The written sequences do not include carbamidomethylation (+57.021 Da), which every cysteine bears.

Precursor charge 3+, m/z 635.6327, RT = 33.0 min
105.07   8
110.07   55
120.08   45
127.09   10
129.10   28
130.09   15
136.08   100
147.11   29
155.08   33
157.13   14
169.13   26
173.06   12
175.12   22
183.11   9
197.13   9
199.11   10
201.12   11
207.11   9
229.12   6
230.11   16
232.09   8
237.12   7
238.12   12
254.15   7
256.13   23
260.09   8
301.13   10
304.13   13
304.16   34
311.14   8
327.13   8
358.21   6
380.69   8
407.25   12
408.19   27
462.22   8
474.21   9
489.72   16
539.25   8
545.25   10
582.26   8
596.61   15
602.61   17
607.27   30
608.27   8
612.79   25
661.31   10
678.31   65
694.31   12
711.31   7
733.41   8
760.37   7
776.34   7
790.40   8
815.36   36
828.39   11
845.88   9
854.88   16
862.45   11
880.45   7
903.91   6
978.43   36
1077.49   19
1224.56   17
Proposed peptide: VPGTYYFVYHASSEER
Assignment confidence: very strong, 99%
Mods: none; Elemental formula: C88H121N21O27; Precursor mass error: +1.1 ppm; Share of listed intensity explained: 67%; Bond coverage: 11 of 15; Organism: Salmo salar
Fragment ions: 175.12 (y1 +R) | 304.16 (y2 +E) | 607.27 (y5 +SSE) | 678.31 (y6 +A) | 815.36 (y7 +H) | 408.19 (y7^2+) | 978.43 (y8 +Y) | 489.72 (y8^2+) | 1077.49 (y9 +V) | 539.25 (y9^2+) | 1224.56 (y10 +F) | 612.79 (y10^2+) | 694.31 (y11^2+ +Y) | 854.88 (y14^2+ +GTY) | 197.13 (b2 +VP) | 254.15 (b3 +G) | 828.39 (b7) | 845.88 (y14-H2O^2+) | 169.13 (a2) | 127.09 (PG-CO internal) | 155.08 (PG internal) | 238.12 (PGT-H2O internal) | 256.13 (PGT internal) | 301.13 (YH internal) | 311.14 (YF internal) | 327.13 (YY internal) | 474.21 (YYF internal) | 582.26 (PGTYY internal) | 110.07 (imm. H) | 120.08 (imm. F) | 136.08 (imm. Y)

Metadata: Organism: Salmo salar. Recorded for this sample: material: blood serum. Digestion protease: trypsin. The measurements used Q Exactive as the mass spectrometer and HCD for fragmentation.